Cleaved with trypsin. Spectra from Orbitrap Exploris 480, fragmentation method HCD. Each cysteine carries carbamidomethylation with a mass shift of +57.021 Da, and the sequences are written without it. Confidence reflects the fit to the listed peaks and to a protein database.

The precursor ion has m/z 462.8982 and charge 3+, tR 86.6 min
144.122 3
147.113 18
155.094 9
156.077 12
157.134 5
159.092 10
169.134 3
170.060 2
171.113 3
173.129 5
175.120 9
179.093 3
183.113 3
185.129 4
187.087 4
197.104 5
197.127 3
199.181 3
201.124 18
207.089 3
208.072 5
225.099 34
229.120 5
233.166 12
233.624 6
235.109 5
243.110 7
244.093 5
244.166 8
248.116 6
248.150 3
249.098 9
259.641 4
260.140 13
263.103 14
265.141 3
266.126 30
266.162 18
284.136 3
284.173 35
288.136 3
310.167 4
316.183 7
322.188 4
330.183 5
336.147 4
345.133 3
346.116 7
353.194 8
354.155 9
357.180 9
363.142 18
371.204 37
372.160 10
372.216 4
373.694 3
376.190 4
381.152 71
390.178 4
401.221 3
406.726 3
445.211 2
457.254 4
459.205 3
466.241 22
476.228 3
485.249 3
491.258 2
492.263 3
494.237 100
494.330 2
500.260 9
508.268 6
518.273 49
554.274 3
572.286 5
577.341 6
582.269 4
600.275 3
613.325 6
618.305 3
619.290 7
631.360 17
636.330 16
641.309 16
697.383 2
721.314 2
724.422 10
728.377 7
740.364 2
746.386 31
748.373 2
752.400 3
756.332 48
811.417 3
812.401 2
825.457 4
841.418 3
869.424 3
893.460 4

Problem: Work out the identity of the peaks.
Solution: 147.113 is y1, 284.173 is y2, 371.204 is y3, 518.273 is y4, 259.641 is y4^2, 631.360 is y5, 316.183 is y5^2, 746.386 is y6, 373.694 is y6^2, 893.460 is y7, 266.126 is b2, 381.152 is b3, 494.237 is b4, 641.309 is b5, 756.332 is b6, 869.424 is b7, 266.162 is y2-18, 353.194 is y3-18, 500.260 is y4-18, 728.377 is y6-18, 248.116 is b2-18, 249.098 is b2-17, 363.142 is b3-18, 476.228 is b4-18, 466.241 is a4, 841.418 is a7, 197.104 is internal SH-28, 201.124 is internal DL-28, 207.089 is internal SH-18, 225.099 is internal SH, 229.120 is internal DL, 235.109 is internal FS, 244.093 is internal QD, 263.103 is internal FD, 357.180 is internal QDL, 376.190 is internal DLF, 485.249 is internal LFSH

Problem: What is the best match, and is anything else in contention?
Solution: HQDLFDLFSHK
Probability: 99%
Competing matches: n/a

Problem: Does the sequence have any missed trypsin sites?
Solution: Missed cleavages: none.

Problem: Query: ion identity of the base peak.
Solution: Ion: b4. m/z: 494.237. Corresponds to the first 4 residues (HQDL), charge 1+.